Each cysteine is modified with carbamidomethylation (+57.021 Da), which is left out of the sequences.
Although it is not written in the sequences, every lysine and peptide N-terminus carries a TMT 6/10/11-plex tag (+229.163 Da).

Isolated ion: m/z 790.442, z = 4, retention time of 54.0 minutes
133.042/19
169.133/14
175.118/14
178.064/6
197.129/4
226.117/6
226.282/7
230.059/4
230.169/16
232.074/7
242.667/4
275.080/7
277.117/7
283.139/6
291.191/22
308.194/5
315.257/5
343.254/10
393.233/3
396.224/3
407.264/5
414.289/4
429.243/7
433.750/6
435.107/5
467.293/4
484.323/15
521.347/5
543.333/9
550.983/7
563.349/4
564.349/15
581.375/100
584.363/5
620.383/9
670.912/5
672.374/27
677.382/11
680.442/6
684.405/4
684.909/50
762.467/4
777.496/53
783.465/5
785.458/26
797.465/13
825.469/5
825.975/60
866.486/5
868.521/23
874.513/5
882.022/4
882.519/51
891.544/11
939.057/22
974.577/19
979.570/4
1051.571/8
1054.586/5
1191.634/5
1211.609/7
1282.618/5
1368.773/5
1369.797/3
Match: IAEELPKEPQGIIACCNPVPPLVR (prob. 99%)
PTMs: only the fixed ones
Formula: C135[13C]8H238N34[15N]2O39S2
Monoisotopic mass: 3157.7397 Da
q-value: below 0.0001
From protein: Exosome complex component 10 (EXOSC10, Q01780)
Position in protein: 540-563
Measured neutral mass: 3157.739 Da
Stretches of unproven order: P9-Q10, P21-V23
Annotation:
133.042/19 (C(cam) immonium)
169.133/14 (PV-CO internal)
175.118/14 (y_1)
178.064/6 (unassigned)
197.129/4 (PV internal)
226.117/6 (PQ internal)
226.282/7 (unassigned)
230.059/4 (unassigned)
230.169/16 (intact tag)
232.074/7 (AC internal)
242.667/4 (y_4²⁺)
275.080/7 (CN internal)
277.117/7 (unassigned)
283.139/6 (PQG internal)
291.191/22 (y_5²⁺)
308.194/5 (PPL internal)
315.257/5 (a_1)
343.254/10 (b_1)
393.233/3 (unassigned)
396.224/3 (PQGI internal)
407.264/5 (VPPL internal)
414.289/4 (b_2)
429.243/7 (unassigned)
433.750/6 (unassigned)
435.107/5 (CCN internal)
467.293/4 (y_4-NH3)
484.323/15 (y_4)
521.347/5 (unassigned)
543.333/9 (b_3)
550.983/7 (unassigned)
563.349/4 (unassigned)
564.349/15 (y_5-NH3)
581.375/100 (y_5)
584.363/5 (PKE internal)
620.383/9 (b_7²⁺)
670.912/5 (unassigned)
672.374/27 (b_4)
677.382/11 (unassigned)
680.442/6 (y_6)
684.405/4 (unassigned)
684.909/50 (b_8²⁺)
762.467/4 (unassigned)
777.496/53 (y_7)
783.465/5 (unassigned)
785.458/26 (b_5)
797.465/13 (b_10²⁺)
825.469/5 (unassigned)
825.975/60 (b_11²⁺)
866.486/5 (PKEPQG internal)
868.521/23 (unassigned)
874.513/5 (y_8-NH3)
882.022/4 (unassigned)
882.519/51 (b_6)
891.544/11 (y_8)
939.057/22 (b_13²⁺)
974.577/19 (b_14²⁺)
979.570/4 (unassigned)
1051.571/8 (y_9)
1054.586/5 (b_15²⁺)
1191.634/5 (b_17²⁺)
1211.609/7 (y_10)
1282.618/5 (unassigned)
1368.773/5 (unassigned)
1369.797/3 (unassigned)

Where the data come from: This sample is of Homo sapiens origin. Experimental condition: strain: SaOS-2; material: osteosarcoma cells; tmt mix: MST4 overexpression and empty vector control, three replicates each. Proteins were cut into peptides with trypsin. Recorded with HCD fragmentation (instrument: Orbitrap Fusion).